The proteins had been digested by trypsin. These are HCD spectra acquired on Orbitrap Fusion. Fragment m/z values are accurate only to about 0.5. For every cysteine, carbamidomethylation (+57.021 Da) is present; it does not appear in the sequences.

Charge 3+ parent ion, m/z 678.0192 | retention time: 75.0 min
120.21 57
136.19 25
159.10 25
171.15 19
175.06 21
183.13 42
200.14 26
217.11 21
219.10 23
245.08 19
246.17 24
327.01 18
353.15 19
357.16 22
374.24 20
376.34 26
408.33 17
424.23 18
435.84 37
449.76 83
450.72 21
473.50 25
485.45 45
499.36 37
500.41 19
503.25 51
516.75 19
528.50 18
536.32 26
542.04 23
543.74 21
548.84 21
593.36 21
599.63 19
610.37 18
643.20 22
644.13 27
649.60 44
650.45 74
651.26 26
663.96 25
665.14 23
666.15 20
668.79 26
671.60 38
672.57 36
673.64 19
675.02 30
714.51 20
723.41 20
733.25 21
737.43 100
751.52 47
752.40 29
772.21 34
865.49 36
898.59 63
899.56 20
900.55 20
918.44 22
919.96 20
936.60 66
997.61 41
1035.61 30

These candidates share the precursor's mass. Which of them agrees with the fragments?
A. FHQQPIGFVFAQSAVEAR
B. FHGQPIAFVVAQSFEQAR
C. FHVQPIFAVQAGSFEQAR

Result: B, FHGQPIAFVVAQSFEQAR. b and y ions matched: 4 for A, 18 for B and 7 for C.

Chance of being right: 0.99
Ions assigned:
y1	175.06
y2	246.17
y3	374.24
y4	503.25
y5	650.45
y6	737.43
y7	865.49
y8	936.60
y9	1035.61
b7	751.52
b7 2+	376.34
b8	898.59
b8 2+	449.76
b9	997.61
b9 2+	499.36
b10 2+	548.84
Imm-F	120.21
y5 isotope	651.26
b7 isotope	752.40
b8 isotope	899.56